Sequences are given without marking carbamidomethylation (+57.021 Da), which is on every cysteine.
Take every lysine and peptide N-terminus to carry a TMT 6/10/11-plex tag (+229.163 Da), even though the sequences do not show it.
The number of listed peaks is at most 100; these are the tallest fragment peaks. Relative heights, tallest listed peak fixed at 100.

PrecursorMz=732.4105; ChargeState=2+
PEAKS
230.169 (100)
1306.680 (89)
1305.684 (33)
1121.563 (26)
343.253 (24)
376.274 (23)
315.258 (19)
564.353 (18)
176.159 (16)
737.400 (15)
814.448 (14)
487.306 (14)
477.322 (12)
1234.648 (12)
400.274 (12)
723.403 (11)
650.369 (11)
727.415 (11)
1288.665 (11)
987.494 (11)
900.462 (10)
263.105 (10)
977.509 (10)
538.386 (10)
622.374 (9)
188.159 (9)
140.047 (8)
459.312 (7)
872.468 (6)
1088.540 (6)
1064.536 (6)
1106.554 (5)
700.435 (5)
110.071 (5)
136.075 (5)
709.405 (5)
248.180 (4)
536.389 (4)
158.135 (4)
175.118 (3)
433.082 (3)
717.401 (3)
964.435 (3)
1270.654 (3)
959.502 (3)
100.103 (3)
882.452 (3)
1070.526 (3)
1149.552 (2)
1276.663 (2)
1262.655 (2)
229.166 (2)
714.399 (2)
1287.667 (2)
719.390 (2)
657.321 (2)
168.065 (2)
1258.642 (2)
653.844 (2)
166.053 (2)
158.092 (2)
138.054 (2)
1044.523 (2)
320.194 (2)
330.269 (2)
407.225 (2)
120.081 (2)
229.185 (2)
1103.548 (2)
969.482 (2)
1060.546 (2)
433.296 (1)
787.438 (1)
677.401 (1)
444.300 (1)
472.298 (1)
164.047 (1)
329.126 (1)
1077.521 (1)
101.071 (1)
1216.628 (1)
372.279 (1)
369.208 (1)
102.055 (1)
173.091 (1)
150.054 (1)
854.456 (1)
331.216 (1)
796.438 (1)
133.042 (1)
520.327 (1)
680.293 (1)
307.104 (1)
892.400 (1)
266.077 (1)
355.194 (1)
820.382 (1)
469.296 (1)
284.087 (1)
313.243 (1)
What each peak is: y1 at 376.274; y2 at 477.322; y3 at 564.353; y4 at 727.415; y5 at 814.448; y6 at 977.509; y7 at 1064.536; y8 at 1121.563; b1 at 343.253; b2 at 400.274; b3 at 487.306; b4 at 650.369; b5 at 737.400; b6 at 900.462; b7 at 987.494; b8 at 1088.540; y4-18 at 709.405; y5-18 at 796.438; y6-18 at 959.502; y8-18 at 1103.548; b3-18 at 469.296; b5-18 at 719.390; b6-18 at 882.452; b7-18 at 969.482; b8-18 at 1070.526; a1 at 315.258; a2 at 372.279; a3 at 459.312; a4 at 622.374; a6 at 872.468; a8 at 1060.546; precursor-18^2 at 723.403; immonium Y at 136.075; whole tag at 230.169
Top candidate: LGSYSYSTK (confidence 99%)
Formula: C61[13C]8H108N12[15N]2O20
Mass error: -0.6 ppm
Matched intensity: 56%
Bonds covered: 8 of 8
Precursor neutral mass: 1462.806 Da

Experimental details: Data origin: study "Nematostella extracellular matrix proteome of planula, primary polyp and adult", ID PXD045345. The sample material stems from Nematostella vectensis. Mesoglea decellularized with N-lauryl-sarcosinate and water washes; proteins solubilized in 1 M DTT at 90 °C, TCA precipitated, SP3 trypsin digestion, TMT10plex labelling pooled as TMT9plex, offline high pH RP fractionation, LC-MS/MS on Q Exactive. Protease used: trypsin. Recorded on Q Exactive.